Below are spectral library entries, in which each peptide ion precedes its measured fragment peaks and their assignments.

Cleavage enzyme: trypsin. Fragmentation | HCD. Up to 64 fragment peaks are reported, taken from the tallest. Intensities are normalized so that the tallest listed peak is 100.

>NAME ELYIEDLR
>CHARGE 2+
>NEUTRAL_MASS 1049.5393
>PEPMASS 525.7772
(84.081 40)
(86.096 23) imm. L/I
(101.107 7)
(102.502 4)
(110.071 4)
(111.091 3)
(120.081 15)
(129.092 3)
(129.102 40)
(130.086 8)
(136.075 33) imm. Y
(147.113 17)
(159.092 9)
(170.060 4)
(175.119 9) y1
(178.255 6)
(183.149 13)
(197.129 11)
(201.124 3)
(209.128 3)
(211.144 9)
(215.139 35) a2
(216.136 5)
(225.124 4) b2-H2O
(226.155 11)
(234.145 18)
(243.134 16) b2
(249.160 12)
(277.155 4)
(282.181 9)
(288.203 36) y2
(309.156 5)
(321.229 7)
(339.240 6)
(367.273 3)
(381.214 12)
(388.190 6) b3-H2O
(394.137 4)
(395.264 4)
(403.230 7) y3
(429.258 4)
(459.184 4)
(461.775 35)
(507.218 9)
(508.310 4)
(514.341 5)
(516.214 4)
(516.724 4)
(516.816 20)
(517.310 41)
(523.361 5)
(528.282 13)
(532.274 31) y4
(542.334 9)
(641.366 14)
(645.358 30) y5
(670.430 8)
(689.404 5)
(712.404 32)
(808.421 39) y6
(817.495 8)
(825.488 33)
(904.529 9)
(922.540 100)
$$$$
How sure: 99%

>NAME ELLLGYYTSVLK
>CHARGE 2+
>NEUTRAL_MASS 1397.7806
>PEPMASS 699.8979
(120.079 25)
(129.102 24) y1-H2O
(130.065 16)
(136.075 22) imm. Y
(147.112 28) y1
(159.091 58)
(171.113 16)
(175.118 16)
(178.237 35)
(178.273 28)
(183.147 19)
(185.129 12)
(185.164 26)
(197.128 16)
(199.180 31)
(213.161 26)
(215.138 61) a2
(227.179 17)
(243.133 92) b2
(245.169 16)
(246.111 17)
(260.196 23) y2
(273.165 22)
(326.175 14)
(341.216 39)
(356.218 37) b3
(357.243 19)
(382.140 19)
(407.272 15)
(458.249 19)
(496.278 14)
(562.269 16)
(571.287 18)
(672.342 19)
(682.347 31)
(735.438 54)
(779.397 27)
(863.412 23)
(873.484 22) y7
(915.460 19)
(930.493 100) y8
(1043.561 59) y9
(1044.578 29)
(1156.658 29) y10
$$$$
How sure: 98%

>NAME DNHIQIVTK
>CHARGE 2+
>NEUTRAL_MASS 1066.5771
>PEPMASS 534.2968
(84.080 15) imm. K-NH3
(86.095 13) imm. L/I
(110.070 27) imm. H
(129.100 46) y1-H2O
(130.085 25) y1-NH3
(132.560 7)
(136.074 14)
(142.595 8)
(147.111 71) y1
(173.126 7)
(175.117 10)
(178.263 15)
(201.122 21) int. VT
(216.133 14)
(229.116 23)
(230.150 11) y2-H2O
(234.143 61)
(242.149 11) int. IQ
(248.159 83) y2
(252.108 9) int. NH
(282.142 14)
(287.165 8)
(300.154 14)
(305.182 76)
(347.228 24) y3
(349.126 20) b3-H2O
(350.113 20) b3-NH3
(355.227 10)
(367.135 81) b3
(404.249 11)
(419.761 100) y7^2
(459.522 8)
(459.758 18)
(460.317 9) y4
(463.198 9) b4-NH3
(476.781 19) y8^2
(480.219 31) b4
(481.779 17)
(482.270 12)
(515.282 52)
(516.282 92)
(517.276 18)
(525.290 22) parent-H2O^2
(525.783 77) parent-NH3^2
(547.257 9)
(588.374 44) y5
(589.357 9)
(591.252 11) b5-NH3
(608.283 53) b5
(701.457 67) y6
(704.337 14) b6-NH3
(721.367 58) b6
(790.365 13)
(803.420 13) b7-NH3
(820.437 31) b7
(838.511 22) y7
(903.465 9) b8-H2O
(921.470 9) b8
$$$$
How sure: 99%